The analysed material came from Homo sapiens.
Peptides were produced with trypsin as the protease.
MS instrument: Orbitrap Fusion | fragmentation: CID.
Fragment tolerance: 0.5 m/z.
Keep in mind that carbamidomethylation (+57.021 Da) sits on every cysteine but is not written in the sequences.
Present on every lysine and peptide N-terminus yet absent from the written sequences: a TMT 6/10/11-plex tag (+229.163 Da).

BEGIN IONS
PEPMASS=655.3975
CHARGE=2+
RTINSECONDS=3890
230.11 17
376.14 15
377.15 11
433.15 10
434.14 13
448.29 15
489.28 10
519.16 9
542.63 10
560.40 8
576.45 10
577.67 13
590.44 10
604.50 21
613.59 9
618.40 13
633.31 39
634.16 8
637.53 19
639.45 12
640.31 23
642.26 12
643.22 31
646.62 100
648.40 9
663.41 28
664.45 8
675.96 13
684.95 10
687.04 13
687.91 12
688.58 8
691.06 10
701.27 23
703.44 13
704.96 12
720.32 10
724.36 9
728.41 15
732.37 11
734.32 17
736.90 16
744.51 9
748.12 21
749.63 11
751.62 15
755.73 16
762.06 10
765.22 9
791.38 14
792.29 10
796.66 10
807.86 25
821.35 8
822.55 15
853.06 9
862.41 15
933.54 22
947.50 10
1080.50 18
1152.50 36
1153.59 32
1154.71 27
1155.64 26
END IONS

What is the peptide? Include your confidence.
FAANSTLK
How sure: 99%
Other possibilities: -

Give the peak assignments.
376.14 is y1 | 448.29 is b2 | 489.28 is y2 | 519.16 is b3 | 590.44 is y3 | 633.31 is b4 | 634.16 is b4 isotope | 646.62 is prec-18^2+ | 720.32 is b5 | 791.38 is y5 | 821.35 is b6 | 862.41 is y6 | 933.54 is y7